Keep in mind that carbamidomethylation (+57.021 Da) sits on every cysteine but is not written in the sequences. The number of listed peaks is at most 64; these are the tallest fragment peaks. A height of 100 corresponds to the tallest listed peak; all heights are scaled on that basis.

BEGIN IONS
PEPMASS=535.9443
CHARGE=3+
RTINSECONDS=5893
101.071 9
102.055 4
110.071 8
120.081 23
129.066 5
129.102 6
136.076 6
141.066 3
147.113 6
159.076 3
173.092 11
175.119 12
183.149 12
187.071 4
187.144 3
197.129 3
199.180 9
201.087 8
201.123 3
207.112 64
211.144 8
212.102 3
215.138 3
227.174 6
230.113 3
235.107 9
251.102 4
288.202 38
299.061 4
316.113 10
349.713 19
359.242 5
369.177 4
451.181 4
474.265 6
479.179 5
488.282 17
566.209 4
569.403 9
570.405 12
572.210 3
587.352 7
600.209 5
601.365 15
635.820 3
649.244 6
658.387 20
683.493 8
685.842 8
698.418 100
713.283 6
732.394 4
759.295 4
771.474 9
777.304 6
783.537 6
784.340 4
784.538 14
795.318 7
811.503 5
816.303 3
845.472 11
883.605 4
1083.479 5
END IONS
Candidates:
- AEDYSTQIPLELAR - 99%
Formula: C70H112N18O25
Mass error: +4.0 ppm
Intensity explained: 39%
Cleavages seen: 10 of 13
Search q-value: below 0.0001
Order taken from the database: A1-E2, T6-Q7, L12-A13
Labelled peaks:
101.071 → Imm-Q
102.055 → Imm-E
136.076 → Imm-Y
173.092 → a2
175.119 → y1
201.087 → b2
316.113 → b3
349.713 → y6++
359.242 → y3
479.179 → b4
488.282 → y4
566.209 → b5
601.365 → y5
649.244 → b6-H2O
698.418 → y6
777.304 → b7-H2O
795.318 → b7
811.503 → y7
Probable second peptide in the scan: SFTDMDHIAIADLR, charge 3, m/z 535.60; its peaks: b2 235.107, y2 288.202, b4 451.181, y4 474.265, y5 587.352, y6 658.387, y7 771.474

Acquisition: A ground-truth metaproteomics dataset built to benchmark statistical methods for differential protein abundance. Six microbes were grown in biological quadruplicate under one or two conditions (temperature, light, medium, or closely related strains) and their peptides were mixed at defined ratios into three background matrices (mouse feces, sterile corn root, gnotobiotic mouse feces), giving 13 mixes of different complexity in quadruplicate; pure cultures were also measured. Protease for the digest: trypsin. MS instrument: Orbitrap Exploris 480 | fragmentation: HCD.